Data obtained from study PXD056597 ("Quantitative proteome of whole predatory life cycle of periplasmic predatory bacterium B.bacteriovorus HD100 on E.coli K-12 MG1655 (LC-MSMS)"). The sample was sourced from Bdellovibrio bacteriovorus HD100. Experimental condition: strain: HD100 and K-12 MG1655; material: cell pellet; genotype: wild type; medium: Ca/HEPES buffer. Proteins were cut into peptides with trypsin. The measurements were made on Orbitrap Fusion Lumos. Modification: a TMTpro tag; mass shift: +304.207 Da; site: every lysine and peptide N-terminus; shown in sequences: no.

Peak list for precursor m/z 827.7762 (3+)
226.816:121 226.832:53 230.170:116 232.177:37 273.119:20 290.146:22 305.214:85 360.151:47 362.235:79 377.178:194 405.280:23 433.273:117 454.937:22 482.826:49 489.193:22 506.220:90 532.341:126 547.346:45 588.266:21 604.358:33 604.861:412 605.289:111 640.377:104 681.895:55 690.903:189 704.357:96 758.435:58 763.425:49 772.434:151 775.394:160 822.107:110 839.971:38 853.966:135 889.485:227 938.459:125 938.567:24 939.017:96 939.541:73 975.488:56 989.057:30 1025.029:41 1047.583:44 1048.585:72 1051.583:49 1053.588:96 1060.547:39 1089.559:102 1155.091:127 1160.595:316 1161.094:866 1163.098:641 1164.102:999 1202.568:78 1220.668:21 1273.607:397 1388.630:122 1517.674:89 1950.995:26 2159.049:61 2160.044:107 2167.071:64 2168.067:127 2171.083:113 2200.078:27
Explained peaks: y2-NH3 = 273.119 | y2 = 290.146 | whole tag = 305.214 | y3-NH3 = 360.151 | b1 = 362.235 | y3 = 377.178 | a2 = 405.280 | b2 = 433.273 | b4^2 = 482.826 | y4-NH3 = 489.193 | y4 = 506.220 | b3 = 532.341 | b5^2 = 547.346 | y5-NH3 = 588.266 | b6^2 = 604.861 | y5 = 605.289 | b7^2 = 640.377 | b8-H2O^2 = 681.895 | b8^2 = 690.903 | y6 = 704.357 | b9-H2O^2 = 763.425 | b9^2 = 772.434 | y7 = 775.394 | precursor-NH3^3 = 822.107 | b10^2 = 853.966 | b11^2 = 889.485 | y8 = 938.459 | b12^2 = 939.017 | y14^2 = 975.488 | y15^2 = 1025.029 | y16^2 = 1060.547 | y10 = 1202.568 | y11 = 1273.607 | y12 = 1388.630 | y13 = 1517.674
Proposed sequence: GAVKEDATYYAVVESDR (0.99)
Modified residues: only the fixed ones | Elemental formula: C97[13C]14H175N23[15N]4O36 | Mass error: +0.9 ppm | Source protein: Swiss Army Knife 2H phosphoesterase domain-containing protein (Bd2054, Q6MLF7) | Species: Bdellovibrio bacteriovorus | Order taken from the database: D16-R17